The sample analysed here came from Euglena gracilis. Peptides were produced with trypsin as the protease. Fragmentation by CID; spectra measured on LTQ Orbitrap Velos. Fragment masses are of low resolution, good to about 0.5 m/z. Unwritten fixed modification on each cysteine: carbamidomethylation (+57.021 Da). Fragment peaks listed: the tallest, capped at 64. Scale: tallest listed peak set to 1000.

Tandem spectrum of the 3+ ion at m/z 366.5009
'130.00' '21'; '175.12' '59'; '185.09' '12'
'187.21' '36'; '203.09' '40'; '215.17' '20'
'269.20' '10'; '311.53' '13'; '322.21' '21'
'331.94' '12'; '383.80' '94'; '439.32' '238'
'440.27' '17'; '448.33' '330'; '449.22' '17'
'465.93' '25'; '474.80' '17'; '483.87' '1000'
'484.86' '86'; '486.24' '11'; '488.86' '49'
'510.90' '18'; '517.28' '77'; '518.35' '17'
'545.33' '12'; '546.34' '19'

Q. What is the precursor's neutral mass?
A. That works out to 1096.481 Da: (m/z − 1.00728) × 3.

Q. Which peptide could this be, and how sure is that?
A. MAEGSHYFR
Confidence: 99%

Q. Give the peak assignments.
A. 203.09 = b2; 322.21 = y2; 383.80 = y6++; 439.32 = y7-H2O++; 448.33 = y7++; 483.87 = y8++

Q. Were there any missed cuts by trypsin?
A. No.

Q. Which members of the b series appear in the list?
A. b2.

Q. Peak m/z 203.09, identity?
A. Peak at m/z 203.09, assigned b2: the first 2 residues (MA), charge 1+.